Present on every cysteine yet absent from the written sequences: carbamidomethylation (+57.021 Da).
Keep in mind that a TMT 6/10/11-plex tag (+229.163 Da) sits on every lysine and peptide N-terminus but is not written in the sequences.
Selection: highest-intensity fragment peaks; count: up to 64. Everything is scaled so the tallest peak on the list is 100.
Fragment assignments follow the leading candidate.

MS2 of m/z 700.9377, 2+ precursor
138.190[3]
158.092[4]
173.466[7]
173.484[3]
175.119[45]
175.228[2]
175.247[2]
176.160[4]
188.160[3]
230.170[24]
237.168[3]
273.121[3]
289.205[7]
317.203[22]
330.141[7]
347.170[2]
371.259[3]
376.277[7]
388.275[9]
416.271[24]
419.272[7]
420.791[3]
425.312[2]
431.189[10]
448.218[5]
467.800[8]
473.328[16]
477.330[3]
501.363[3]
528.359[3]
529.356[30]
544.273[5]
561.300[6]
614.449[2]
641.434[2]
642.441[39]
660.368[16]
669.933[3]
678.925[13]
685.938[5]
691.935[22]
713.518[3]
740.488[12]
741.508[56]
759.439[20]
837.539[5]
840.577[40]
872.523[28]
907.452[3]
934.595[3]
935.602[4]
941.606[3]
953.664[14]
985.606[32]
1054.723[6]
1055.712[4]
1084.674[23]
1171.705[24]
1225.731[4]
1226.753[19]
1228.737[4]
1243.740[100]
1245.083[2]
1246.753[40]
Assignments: 175.119 y1 +R; 347.170 y3 +GD; 448.218 y4 +T; 561.300 y5 +L; 660.368 y6 +V; 759.439 y7 +V; 872.523 y8 +L; 985.606 y9 +L; 1084.674 y10 +V; 317.203 b1 +S; 416.271 b2 +V; 529.356 b3 +L; 642.441 b4 +L; 741.508 b5 +V; 840.577 b6 +V; 953.664 b7 +L; 1226.753 b10 +TGD; 158.092 y1-NH3; 273.121 y2-NH3; 330.141 y3-NH3; 431.189 y4-NH3; 544.273 y5-NH3; 289.205 a1; 388.275 a2; 501.363 a3; 614.449 a4; 713.518 a5; 691.935 prec-H2O++; 425.312 VLLV internal; 230.170 whole tag
Candidate: SVLLVVLTGDR
Confidence in the match: 99%
Modifications: only the fixed ones
Chemical formula: C60[13C]4H114N15[15N]O18
Monoisotopic mass: 1399.8602 Da
Explained intensity: 63%
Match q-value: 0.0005
Protein match: ATP synthase gamma chain, chloroplastic (ATPC, P12113)
Protein's organism: Chlamydomonas reinhardtii
Observed mass: 1399.861 Da
Order taken from the database: G9-D10

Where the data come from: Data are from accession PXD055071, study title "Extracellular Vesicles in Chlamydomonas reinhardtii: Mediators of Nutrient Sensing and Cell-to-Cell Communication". The sample under study is from Chlamydomonas reinhardtii. Sample conditions: material: extracellular vesicles from culture medium. Peptides were generated by digestion with trypsin. Recorded with HCD fragmentation (instrument: Orbitrap Fusion).